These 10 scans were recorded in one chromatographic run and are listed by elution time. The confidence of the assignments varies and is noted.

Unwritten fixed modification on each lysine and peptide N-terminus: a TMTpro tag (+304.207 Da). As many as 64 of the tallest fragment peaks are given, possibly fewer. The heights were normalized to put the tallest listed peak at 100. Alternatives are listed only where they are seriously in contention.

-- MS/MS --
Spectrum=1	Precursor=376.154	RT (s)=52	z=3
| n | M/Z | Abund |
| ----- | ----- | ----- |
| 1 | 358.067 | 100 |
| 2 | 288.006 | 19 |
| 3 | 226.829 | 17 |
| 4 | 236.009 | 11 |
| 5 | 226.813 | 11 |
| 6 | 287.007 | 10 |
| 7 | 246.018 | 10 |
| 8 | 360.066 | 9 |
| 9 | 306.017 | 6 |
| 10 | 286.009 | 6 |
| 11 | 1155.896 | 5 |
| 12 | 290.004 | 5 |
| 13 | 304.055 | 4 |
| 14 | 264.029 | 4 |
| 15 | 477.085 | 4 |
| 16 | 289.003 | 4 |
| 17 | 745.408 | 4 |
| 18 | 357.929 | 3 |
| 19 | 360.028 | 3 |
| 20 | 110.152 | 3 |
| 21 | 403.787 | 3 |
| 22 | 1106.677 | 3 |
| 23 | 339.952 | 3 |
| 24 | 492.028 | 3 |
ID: unassigned
Neutral mass: 1125.440 Da

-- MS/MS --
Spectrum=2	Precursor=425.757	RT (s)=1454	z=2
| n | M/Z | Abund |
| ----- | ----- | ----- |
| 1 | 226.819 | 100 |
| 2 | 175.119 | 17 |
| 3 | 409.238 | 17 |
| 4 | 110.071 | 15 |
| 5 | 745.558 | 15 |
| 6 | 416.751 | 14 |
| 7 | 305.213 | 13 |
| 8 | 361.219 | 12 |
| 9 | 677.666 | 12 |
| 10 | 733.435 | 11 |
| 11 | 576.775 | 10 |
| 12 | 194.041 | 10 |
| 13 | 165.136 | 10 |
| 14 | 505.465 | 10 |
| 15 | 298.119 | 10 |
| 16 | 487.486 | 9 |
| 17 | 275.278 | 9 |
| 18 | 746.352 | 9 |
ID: no peptide assigned
Neutral mass: 849.499 Da

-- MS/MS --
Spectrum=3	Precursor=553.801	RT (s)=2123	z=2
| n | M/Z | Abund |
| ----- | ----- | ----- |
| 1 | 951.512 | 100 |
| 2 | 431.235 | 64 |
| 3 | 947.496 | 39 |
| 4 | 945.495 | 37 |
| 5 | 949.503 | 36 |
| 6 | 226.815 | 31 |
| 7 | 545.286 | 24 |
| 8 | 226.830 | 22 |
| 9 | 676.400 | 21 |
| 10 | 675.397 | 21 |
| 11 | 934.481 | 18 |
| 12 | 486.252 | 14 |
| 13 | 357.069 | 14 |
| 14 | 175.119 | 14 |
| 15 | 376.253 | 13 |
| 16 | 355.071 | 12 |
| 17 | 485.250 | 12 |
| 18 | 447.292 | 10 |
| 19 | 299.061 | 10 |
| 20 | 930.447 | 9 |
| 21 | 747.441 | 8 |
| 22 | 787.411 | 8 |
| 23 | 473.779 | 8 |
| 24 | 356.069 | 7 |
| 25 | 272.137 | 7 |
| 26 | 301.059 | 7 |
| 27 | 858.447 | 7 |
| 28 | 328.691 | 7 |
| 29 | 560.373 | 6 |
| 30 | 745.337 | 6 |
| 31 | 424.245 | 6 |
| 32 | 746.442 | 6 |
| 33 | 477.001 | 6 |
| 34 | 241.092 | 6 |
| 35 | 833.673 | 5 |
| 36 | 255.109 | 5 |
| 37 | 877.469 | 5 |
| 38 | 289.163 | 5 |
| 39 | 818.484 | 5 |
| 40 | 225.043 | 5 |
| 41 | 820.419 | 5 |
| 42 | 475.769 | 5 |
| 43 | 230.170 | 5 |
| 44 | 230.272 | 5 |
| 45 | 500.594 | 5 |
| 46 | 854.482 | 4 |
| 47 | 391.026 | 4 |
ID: no peptide assigned
Neutral mass: 1105.587 Da

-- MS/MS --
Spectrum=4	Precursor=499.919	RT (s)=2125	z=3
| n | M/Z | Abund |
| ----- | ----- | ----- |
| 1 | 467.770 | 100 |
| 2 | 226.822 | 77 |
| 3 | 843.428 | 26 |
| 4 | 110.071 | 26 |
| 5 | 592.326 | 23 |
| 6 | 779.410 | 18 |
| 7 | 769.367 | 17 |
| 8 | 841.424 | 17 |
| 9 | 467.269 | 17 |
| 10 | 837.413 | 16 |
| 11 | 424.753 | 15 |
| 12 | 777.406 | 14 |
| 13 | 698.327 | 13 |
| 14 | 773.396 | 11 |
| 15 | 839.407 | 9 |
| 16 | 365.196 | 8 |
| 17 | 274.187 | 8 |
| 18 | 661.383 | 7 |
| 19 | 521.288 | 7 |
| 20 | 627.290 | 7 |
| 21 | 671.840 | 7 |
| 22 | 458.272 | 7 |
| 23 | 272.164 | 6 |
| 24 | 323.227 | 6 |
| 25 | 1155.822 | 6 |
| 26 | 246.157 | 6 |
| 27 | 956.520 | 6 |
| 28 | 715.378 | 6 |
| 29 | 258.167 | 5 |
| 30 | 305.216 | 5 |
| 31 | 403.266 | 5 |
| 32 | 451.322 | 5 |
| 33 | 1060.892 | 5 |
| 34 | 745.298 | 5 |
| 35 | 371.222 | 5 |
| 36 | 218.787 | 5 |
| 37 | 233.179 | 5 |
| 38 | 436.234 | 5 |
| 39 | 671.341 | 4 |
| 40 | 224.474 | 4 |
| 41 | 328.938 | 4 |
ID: ESAHAAMSYAR (prob. 99%)
Molecular formula: C57[13C]7H101N17[15N]2O20S; Protein match: Lon protease 2 (lon2, Q6MGP8); Neutral mass: 1496.735 Da
Marked peaks:
immonium H 110.071
b3 592.326
y7 769.367
y6 698.327
b4^2 365.196
b2 521.288
y5 627.290
y2 246.157
tag ion 305.216
b6^2 436.234

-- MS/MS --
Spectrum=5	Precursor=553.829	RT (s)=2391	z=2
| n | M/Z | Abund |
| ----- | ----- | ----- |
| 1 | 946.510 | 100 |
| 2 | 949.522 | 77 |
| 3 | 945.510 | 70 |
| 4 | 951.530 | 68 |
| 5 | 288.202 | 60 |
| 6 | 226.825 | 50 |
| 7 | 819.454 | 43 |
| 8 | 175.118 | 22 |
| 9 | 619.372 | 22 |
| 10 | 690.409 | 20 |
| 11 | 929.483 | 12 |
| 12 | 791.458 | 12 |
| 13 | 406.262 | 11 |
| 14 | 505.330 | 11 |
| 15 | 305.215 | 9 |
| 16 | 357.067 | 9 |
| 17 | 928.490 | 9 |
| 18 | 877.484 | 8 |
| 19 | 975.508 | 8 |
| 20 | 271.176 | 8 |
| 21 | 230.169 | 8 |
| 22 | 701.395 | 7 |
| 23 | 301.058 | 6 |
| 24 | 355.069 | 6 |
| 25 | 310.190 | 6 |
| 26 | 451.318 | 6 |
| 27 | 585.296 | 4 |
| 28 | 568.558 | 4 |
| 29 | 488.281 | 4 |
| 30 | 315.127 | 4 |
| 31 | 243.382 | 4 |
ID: TVNAEIR (prob. 95%)
Molecular formula: C41[13C]7H84N12[15N]2O15; Protein match: SM-20-related protein (Bd2541, Q6MK70); Neutral mass: 1105.643 Da
Marked peaks:
y2 288.202
b5 819.454
y1 175.118
b3 619.372
b4 690.409
a5 791.458
b1 406.262
b2 505.330
tag ion 305.215
y2-NH3 271.176
y6 701.395
y5-NH3 585.296
y4 488.281
internal-NAE 315.127

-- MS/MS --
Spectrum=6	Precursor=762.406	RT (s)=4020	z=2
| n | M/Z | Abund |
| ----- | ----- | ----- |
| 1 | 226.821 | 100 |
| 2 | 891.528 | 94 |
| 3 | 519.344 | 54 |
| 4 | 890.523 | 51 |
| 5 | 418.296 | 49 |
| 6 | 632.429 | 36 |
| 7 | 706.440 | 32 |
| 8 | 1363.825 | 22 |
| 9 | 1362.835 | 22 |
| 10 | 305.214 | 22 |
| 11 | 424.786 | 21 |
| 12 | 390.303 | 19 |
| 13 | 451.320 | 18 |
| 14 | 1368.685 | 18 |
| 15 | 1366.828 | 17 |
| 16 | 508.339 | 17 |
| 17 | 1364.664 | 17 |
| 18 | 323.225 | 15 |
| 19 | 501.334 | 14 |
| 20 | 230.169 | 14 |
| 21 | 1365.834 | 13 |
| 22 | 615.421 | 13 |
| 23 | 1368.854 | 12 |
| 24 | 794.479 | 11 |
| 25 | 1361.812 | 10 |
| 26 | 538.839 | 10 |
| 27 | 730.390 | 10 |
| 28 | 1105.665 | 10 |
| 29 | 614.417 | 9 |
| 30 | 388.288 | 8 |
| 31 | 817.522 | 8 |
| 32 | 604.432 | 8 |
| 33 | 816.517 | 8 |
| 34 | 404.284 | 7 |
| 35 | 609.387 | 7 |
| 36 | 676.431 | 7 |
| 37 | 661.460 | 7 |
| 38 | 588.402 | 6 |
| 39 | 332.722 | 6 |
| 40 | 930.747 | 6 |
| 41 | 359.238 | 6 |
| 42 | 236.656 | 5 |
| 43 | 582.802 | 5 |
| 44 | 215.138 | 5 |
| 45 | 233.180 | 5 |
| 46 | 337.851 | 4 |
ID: not identified
Neutral mass: 1522.797 Da
Part of the spectrum fits: ITIPSPTGK [z=2] - y1 451.320, y2 508.339, b2 519.344, y3 609.387, b3 632.429, y4 706.440, b5 816.517, y6 890.523

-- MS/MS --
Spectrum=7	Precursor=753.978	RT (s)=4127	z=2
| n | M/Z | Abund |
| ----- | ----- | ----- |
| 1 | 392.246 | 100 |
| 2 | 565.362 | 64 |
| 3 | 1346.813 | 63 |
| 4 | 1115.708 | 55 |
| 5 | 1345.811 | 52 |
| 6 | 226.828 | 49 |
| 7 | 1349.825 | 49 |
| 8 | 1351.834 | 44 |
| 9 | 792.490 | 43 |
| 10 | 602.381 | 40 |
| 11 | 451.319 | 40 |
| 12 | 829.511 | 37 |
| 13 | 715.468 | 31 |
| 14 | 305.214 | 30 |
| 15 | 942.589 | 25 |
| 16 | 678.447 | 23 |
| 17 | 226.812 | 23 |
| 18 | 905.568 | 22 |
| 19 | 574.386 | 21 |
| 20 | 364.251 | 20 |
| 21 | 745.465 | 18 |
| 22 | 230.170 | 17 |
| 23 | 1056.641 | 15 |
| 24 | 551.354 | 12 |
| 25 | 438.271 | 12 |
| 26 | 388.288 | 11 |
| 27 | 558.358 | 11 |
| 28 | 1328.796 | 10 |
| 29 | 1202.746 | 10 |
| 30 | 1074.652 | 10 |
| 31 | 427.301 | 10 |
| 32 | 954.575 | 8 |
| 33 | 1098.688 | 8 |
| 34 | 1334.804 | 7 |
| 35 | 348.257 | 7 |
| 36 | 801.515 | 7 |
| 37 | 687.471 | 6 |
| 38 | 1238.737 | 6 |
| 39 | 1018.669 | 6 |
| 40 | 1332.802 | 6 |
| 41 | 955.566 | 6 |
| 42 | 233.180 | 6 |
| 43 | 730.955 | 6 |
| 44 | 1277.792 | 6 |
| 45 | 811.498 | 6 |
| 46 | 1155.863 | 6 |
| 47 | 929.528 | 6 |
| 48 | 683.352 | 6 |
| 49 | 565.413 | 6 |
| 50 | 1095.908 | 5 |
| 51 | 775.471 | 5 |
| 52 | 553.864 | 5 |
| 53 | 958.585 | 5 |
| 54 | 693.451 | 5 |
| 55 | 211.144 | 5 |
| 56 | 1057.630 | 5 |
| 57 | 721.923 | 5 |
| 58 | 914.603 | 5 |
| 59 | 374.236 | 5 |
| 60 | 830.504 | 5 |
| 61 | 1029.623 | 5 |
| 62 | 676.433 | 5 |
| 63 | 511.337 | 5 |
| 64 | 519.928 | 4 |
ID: SPLLNINK (prob. 99%)
Molecular formula: C56[13C]14H121N13[15N]4O18; Protein match: nitrite reductase (cytochrome; ammonia-forming) (nrfA, Q6MJF3); Neutral mass: 1505.941 Da
Marked peaks:
b1 392.246
y2 565.362
y7 1115.708
y4 792.490
b3 602.381
y1 451.319
b5 829.511
b4 715.468
tag ion 305.214
b6 942.589
y3 678.447
y5 905.568
a3 574.386
a1 364.251
parent-NH3^2 745.465
b7 1056.641
internal-PLLNI 551.354
internal-PLLN 438.271
y7^2 558.358
y7-NH3 1098.688
a5 801.515
a4 687.471
y6 1018.669
b5-H2O 811.498
y4-NH3 775.471
internal-PL 211.144
a6 914.603

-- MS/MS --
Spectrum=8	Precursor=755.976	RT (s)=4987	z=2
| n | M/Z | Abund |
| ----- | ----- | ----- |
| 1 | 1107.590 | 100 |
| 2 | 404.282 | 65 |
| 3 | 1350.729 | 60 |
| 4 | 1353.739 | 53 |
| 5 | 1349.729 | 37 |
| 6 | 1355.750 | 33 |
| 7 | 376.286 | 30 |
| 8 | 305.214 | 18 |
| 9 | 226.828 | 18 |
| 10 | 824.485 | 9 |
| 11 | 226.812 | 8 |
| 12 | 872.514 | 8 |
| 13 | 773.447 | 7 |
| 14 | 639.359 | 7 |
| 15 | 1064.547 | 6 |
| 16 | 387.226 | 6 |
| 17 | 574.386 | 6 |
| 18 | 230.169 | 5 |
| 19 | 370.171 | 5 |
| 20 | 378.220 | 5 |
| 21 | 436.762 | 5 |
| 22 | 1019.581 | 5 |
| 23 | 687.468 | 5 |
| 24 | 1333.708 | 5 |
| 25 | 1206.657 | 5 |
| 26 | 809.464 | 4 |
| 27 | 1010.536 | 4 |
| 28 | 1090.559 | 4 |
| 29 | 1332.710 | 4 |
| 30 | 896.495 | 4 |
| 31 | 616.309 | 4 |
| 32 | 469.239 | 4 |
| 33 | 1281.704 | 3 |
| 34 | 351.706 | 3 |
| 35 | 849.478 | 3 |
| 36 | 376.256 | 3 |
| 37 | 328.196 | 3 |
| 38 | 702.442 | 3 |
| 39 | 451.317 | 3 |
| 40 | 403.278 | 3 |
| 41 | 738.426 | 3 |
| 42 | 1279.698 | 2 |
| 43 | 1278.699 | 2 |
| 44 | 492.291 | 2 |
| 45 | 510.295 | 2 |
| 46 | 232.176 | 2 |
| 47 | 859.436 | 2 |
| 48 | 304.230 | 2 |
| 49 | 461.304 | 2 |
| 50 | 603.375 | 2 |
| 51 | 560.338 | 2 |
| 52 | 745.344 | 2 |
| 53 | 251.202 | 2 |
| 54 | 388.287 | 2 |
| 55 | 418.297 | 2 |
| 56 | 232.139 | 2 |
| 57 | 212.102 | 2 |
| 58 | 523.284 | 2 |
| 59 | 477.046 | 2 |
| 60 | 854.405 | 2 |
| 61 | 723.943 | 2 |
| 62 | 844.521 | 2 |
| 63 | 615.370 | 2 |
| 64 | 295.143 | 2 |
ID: VGLIPFEK (prob. 35%)
Neutral mass: 1509.937 Da
Marked peaks:
b1 404.282
a1 376.286
tag ion 305.214
y4 824.485
b3 574.386
b4 687.468
y1 451.317
b2 461.304
Probable co-eluting peptide: VPNSAVFFLGR [z=2] - y2 232.139, y4 492.291, y5 639.359, y6 738.426, b5 773.447, y7 809.464, b6 872.514, y8 896.495, y9 1010.536, b7 1019.581, y10 1107.590

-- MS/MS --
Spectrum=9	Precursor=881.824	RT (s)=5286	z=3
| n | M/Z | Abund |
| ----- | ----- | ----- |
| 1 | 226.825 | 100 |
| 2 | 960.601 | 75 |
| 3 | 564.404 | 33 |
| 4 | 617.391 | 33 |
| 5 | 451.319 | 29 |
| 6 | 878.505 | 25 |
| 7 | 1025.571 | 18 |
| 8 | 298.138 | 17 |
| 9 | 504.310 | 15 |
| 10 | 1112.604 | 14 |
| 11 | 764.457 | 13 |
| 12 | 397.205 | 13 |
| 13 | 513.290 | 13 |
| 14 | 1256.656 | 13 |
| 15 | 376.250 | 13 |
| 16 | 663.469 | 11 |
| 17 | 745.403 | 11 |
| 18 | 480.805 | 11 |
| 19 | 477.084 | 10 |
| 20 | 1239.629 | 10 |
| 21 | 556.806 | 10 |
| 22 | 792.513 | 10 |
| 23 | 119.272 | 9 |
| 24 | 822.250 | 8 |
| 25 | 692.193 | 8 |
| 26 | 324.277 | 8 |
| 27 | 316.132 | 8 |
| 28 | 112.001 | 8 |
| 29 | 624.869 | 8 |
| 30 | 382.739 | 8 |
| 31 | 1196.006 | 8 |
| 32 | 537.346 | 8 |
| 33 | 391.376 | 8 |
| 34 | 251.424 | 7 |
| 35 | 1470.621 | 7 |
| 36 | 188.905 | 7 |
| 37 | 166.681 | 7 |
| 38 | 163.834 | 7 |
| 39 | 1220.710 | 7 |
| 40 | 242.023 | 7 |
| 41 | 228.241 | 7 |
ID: no peptide assigned
Neutral mass: 2642.450 Da

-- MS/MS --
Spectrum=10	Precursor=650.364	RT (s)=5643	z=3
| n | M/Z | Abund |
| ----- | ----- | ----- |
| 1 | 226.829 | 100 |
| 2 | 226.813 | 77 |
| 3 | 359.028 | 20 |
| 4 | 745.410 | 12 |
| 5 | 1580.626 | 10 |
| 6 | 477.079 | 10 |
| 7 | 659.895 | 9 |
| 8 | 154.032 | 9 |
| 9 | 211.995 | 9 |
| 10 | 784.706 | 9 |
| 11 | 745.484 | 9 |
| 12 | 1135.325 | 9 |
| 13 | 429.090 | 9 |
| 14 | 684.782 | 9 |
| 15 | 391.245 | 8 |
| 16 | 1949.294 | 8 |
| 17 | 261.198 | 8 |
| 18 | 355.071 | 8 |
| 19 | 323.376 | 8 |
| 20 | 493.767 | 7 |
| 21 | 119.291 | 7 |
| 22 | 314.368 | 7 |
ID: no peptide assigned
Neutral mass: 1948.070 Da

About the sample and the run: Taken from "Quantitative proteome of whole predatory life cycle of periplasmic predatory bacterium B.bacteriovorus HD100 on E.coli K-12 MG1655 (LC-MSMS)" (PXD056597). Sample source (organism): Bdellovibrio bacteriovorus HD100. Sample conditions: strain: HD100 and K-12 MG1655; material: cell pellet; genotype: wild type; medium: Ca/HEPES buffer. Proteolysis was carried out with trypsin. Instrument | Orbitrap Fusion Lumos.